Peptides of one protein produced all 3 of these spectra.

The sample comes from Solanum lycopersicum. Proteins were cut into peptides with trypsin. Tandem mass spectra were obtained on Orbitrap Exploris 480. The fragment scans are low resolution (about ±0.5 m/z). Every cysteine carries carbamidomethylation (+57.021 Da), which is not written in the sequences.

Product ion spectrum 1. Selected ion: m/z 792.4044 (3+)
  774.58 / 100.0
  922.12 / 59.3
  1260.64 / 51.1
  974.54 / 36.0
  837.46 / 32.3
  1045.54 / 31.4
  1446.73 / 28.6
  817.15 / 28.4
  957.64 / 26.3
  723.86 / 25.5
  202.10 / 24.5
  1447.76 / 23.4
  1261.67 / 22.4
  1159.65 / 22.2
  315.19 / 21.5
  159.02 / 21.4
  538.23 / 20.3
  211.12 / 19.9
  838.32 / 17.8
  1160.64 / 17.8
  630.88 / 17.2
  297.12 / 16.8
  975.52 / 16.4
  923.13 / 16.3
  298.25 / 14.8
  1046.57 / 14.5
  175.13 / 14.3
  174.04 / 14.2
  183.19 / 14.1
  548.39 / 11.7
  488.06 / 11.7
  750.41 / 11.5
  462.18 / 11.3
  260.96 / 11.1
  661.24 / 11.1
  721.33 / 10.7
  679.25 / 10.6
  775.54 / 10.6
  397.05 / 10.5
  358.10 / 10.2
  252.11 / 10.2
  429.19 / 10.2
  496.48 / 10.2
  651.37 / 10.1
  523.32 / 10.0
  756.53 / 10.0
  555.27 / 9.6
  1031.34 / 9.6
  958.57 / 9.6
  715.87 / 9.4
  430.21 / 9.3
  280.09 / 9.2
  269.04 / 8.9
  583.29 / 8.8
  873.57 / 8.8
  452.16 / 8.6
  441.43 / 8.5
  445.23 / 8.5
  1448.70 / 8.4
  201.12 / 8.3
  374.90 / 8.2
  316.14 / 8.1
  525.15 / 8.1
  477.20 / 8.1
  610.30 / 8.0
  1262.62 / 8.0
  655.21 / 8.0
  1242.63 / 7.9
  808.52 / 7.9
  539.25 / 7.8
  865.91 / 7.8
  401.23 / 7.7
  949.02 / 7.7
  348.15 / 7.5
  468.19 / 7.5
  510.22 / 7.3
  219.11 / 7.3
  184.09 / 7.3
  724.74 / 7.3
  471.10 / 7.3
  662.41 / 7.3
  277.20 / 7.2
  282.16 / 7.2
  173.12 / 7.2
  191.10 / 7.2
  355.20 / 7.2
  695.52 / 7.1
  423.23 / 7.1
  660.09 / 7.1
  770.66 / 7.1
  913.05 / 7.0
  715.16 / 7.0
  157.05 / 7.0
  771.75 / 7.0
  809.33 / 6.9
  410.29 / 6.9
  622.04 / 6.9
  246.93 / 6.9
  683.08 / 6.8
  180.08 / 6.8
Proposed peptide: NSIM(+15.99)APLWWTNAHSVIYVTR 99%
Interpreted peaks:
| m/z | ion |
|---|---|
| 157.05 | y1-H2O |
| 159.02 | imm(W) |
| 174.04 | a2 |
| 175.13 | y1 |
| 202.10 | b2 |
| 297.12 | b3-H2O |
| 315.19 | b3 |
| 462.18 | b4 |
| 523.32 | y9 2+ |
| 538.23 | y4 |
| 539.25 | y4 isotope |
| 630.88 | y11 2+ |
| 651.37 | y5 |
| 723.86 | y12 2+ |
| 750.41 | y6 |
| 817.15 | y13 2+ |
| 837.46 | y7 |
| 838.32 | y7 isotope |
| 873.57 | y14 2+ |
| 913.05 | y15-H2O 2+ |
| 922.12 | y15 2+ |
| 957.64 | y16 2+ |
| 974.54 | y8 |
| 975.52 | y8 isotope |
| 1031.34 | y17 2+ |
| 1045.54 | y9 |
| 1046.57 | y9 isotope |
| 1159.65 | y10 |
| 1160.64 | y10 isotope |
| 1242.63 | y11-H2O |
| 1260.64 | y11 |
| 1261.67 | y11 isotope |
| 1446.73 | y12 |
| 1447.76 | y12 isotope |

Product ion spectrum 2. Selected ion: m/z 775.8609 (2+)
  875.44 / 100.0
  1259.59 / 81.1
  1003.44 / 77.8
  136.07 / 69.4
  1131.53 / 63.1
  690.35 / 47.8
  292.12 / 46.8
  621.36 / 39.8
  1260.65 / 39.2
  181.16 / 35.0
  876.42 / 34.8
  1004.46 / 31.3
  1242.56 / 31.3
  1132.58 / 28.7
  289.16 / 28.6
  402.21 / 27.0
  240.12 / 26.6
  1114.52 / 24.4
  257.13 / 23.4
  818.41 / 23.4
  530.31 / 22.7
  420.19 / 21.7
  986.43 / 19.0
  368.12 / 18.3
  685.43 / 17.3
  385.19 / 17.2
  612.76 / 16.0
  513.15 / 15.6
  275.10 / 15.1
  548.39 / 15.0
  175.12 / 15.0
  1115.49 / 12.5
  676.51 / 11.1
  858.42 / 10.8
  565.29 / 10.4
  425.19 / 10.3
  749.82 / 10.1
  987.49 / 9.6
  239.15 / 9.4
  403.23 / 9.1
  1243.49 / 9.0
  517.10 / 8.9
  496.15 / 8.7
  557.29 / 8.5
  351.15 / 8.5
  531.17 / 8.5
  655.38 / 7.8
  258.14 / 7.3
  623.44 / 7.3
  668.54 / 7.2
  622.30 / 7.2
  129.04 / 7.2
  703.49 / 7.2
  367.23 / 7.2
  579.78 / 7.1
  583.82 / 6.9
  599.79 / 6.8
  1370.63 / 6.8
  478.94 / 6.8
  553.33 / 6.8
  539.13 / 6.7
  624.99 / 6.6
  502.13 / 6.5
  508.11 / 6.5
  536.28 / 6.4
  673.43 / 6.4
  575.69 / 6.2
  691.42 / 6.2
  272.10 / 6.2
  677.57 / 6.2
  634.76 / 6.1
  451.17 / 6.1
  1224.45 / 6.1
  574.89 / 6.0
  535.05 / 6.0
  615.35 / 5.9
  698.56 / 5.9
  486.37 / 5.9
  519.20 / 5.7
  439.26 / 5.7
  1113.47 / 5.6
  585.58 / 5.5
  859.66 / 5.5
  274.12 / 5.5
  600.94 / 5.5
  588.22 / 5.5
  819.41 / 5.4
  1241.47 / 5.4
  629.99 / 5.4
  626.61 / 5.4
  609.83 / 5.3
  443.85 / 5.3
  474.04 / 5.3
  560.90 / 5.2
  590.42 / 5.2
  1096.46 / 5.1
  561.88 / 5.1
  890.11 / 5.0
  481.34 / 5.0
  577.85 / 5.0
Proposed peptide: YQQQQGQCQLNR 99%
Interpreted peaks:
| m/z | ion |
|---|---|
| 175.12 | y1 |
| 272.10 | y2-NH3 |
| 274.12 | b2-H2O |
| 275.10 | b2-NH3 |
| 289.16 | y2 |
| 292.12 | b2 |
| 385.19 | y3-NH3 |
| 402.21 | y3 or b3-H2O |
| 420.19 | b3 |
| 530.31 | y4 |
| 548.39 | b4 |
| 690.35 | y5 |
| 691.42 | y5 isotope |
| 818.41 | y6 |
| 819.41 | y6 isotope |
| 858.42 | y7-NH3 |
| 875.44 | y7 |
| 876.42 | y7 isotope |
| 986.43 | y8-NH3 |
| 987.49 | y8-NH3 isotope |
| 1003.44 | y8 |
| 1004.46 | y8 isotope |
| 1114.52 | y9-NH3 |
| 1115.49 | y9-NH3 isotope |
| 1131.53 | y9 |
| 1132.58 | y9 isotope |
| 1242.56 | y10-NH3 |
| 1243.49 | y10-NH3 isotope |
| 1259.59 | y10 |
| 1260.65 | y10 isotope |
| 1370.63 | y11-NH3 |

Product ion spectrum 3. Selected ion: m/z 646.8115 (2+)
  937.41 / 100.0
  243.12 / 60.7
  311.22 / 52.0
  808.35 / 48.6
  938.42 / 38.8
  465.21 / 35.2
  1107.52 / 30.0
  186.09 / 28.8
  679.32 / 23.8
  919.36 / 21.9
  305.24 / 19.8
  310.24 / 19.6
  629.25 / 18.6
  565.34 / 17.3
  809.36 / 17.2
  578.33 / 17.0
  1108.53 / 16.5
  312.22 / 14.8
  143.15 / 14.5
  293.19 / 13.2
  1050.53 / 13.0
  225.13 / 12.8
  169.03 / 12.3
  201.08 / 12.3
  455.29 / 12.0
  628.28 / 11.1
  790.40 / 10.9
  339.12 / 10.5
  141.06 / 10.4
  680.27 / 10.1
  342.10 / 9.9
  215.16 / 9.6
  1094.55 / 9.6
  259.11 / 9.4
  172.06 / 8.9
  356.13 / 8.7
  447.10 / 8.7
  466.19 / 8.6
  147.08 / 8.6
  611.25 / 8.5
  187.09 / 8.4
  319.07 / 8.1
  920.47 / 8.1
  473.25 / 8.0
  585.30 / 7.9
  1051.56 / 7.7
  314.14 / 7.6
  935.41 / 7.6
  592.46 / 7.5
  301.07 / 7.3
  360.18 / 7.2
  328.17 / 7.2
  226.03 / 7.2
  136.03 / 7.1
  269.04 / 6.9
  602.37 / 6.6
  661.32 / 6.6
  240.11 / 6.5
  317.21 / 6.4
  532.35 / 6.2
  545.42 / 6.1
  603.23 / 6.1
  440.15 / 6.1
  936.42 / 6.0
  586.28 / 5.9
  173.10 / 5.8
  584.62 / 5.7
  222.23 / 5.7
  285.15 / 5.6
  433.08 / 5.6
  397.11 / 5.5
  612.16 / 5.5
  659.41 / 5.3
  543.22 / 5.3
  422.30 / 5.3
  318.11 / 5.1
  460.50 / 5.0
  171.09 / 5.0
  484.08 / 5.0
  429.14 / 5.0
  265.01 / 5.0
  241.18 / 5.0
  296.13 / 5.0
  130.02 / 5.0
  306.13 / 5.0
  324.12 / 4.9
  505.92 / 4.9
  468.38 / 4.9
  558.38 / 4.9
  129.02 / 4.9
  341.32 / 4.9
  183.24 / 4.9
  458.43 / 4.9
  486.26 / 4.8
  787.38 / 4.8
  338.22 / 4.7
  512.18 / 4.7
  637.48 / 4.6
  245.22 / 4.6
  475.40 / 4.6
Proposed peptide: ANGIEETICSAK 99%
Interpreted peaks:
| m/z | ion |
|---|---|
| 147.08 | y1 |
| 169.03 | b2-NH3 |
| 186.09 | b2 |
| 201.08 | y2-NH3 |
| 215.16 | a3 |
| 225.13 | b3-H2O |
| 243.12 | b3 |
| 305.24 | y3 |
| 328.17 | a4 |
| 338.22 | b4-H2O |
| 339.12 | b4-NH3 |
| 356.13 | b4 |
| 465.21 | y4 |
| 466.19 | y4 isotope |
| 578.33 | y5 |
| 611.25 | y11 2+ |
| 661.32 | y6-H2O |
| 679.32 | y6 |
| 680.27 | y6 isotope |
| 790.40 | y7-H2O |
| 808.35 | y7 |
| 809.36 | y7 isotope |
| 937.41 | y8 |
| 938.42 | y8 isotope |
| 1050.53 | y9 |
| 1051.56 | y9 isotope |
| 1107.52 | y10 |
| 1108.53 | y10 isotope |

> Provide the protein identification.
Cupin type-1 domain-containing protein (LOC101258989, A0A3Q7IWI5).

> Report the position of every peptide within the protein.
YQQQQGQCQLNR (25-36), ANGIEETICSAK (284-295), NSIMAPLWWTNAHSVIYVTR (342-361).

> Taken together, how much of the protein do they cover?
Coverage 9% (44/474 residues).